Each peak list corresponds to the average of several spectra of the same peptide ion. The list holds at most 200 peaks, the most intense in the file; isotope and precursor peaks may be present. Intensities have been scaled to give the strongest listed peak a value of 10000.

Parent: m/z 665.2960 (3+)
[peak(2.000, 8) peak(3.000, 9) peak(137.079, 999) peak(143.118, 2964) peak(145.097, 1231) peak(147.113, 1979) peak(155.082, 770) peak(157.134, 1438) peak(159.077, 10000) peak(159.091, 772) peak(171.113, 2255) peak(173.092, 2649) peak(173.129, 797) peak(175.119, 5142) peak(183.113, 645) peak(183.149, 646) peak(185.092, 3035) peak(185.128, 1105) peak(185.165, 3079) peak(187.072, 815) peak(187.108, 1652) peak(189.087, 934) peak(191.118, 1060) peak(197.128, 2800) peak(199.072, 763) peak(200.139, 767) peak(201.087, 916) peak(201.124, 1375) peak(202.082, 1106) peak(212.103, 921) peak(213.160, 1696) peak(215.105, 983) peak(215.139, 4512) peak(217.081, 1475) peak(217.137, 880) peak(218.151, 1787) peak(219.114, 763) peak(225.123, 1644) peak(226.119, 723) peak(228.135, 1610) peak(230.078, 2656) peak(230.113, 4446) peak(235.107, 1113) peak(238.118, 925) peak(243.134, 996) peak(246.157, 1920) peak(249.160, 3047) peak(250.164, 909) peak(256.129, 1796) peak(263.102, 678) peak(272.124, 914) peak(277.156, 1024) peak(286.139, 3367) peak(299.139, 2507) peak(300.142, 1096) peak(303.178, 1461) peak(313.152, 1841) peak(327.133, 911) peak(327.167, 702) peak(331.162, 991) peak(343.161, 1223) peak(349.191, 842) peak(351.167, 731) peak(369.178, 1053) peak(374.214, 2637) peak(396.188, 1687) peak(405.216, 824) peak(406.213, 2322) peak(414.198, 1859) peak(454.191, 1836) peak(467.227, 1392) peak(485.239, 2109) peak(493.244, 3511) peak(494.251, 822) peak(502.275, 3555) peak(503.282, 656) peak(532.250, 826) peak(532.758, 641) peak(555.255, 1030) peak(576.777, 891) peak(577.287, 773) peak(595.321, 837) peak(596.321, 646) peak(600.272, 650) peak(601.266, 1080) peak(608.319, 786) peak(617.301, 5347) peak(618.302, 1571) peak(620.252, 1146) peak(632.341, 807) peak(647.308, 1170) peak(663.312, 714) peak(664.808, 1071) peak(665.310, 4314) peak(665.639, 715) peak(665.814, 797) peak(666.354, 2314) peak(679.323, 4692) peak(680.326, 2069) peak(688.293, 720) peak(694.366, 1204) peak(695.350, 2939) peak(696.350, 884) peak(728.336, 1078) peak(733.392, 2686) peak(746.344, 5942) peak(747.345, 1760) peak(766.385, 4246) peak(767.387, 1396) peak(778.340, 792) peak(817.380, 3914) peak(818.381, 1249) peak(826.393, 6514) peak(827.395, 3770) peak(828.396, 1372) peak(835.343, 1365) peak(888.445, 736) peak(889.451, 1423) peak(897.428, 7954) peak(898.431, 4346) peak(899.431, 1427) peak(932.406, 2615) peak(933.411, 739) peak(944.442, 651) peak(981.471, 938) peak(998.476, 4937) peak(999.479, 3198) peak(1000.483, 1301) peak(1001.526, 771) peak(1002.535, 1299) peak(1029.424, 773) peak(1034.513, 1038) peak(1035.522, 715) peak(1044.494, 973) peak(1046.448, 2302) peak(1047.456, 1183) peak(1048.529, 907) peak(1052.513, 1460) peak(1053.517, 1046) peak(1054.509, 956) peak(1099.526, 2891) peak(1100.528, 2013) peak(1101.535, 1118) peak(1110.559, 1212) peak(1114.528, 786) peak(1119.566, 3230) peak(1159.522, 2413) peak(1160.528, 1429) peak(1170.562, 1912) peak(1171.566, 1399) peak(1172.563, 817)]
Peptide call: EIGNGF(deam)SELNDAEDQAQR
ID confidence: 99%
PTMs: deamidation on F6
Formula: C81H124N24O35
Calculated mass: 1992.8661 Da
Cleavages seen: 12 of 17
Protein's organism: Escherichia coli
Explained peaks: y6 (746.344) | y5 (617.301) | y1 (175.119) | a2 (215.139) | y7 (817.380) | y4 (502.275) | y3 (374.214) | y8 (932.406) | y9 (1046.448) | b4 (414.198) | b5-NH3 (454.191) | y6 M+1 (747.345) | b4-H2O (396.188) | b2-H2O (225.123) | y5 M+1 (618.302) | y2 (303.178) | b8 (835.343) | y7 M+1 (818.381) | int LND (343.161) | y9 M+1 (1047.456) | b6-H2O (601.266) | y6-H2O (728.336) | b2 (243.134) | y9-NH3 (1029.424) | y8 M+1 (933.411) | y4 M+1 (503.282) | y5-NH3 (600.272)

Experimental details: Source species: Escherichia coli. Note that fragmentation was by HCD.